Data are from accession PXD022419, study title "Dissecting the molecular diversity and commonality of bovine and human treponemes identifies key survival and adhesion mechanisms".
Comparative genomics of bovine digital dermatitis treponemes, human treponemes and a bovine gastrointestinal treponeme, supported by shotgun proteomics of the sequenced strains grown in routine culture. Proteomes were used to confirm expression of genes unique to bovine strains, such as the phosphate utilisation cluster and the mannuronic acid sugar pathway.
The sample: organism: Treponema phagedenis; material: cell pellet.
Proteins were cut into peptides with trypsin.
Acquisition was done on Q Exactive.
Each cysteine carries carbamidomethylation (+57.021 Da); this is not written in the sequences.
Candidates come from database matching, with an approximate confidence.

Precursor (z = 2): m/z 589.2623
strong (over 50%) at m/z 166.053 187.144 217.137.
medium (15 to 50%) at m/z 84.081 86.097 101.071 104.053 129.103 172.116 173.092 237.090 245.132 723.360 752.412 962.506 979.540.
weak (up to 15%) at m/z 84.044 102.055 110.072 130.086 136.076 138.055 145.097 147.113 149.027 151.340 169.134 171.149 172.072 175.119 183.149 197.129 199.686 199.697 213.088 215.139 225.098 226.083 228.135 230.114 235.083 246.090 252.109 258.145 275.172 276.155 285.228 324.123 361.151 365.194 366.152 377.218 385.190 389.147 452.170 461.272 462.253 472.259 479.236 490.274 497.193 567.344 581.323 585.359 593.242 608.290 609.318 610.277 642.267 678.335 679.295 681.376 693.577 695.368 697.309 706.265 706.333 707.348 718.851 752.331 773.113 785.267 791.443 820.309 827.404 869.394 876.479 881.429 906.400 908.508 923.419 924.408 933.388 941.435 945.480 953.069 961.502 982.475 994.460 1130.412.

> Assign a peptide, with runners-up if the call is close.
{"MIINHNMSAM[Oxidation]": "99%"}

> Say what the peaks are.
86.10 [L/I immonium]; 102.06 [y1-CH4SO]; 104.05 [M immonium]; 110.07 [H immonium]; 166.05 [y1]; 173.09 [y2-CH4SO]; 217.14 [a2]; 237.09 [y2]; 245.13 [b2]; 324.12 [y3]; 365.19 [internal INH]; 366.15 [internal NHN]; 472.26 [b4]; 479.24 [internal INHN]; 497.19 [internal NHNM]; 581.32 [a5]; 609.32 [b5]; 642.27 [y6-CH4SO]; 695.37 [a6]; 706.27 [y6]; 706.33 [b6-NH3]; 723.36 [b6]; 820.31 [y7]; 869.39 [y8-CH4SO]; 923.42 [b8-H2O]; 924.41 [b8-NH3]; 933.39 [y8]; 941.44 [b8]; 982.48 [y9-CH4SO]; 994.46 [b9-H2O]

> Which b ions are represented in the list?
b2, b4, b5, b6 and b8.

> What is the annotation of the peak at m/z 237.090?
m/z: 237.090 | Ion: y2 | Description: the last 2 residues (AM), charge 1+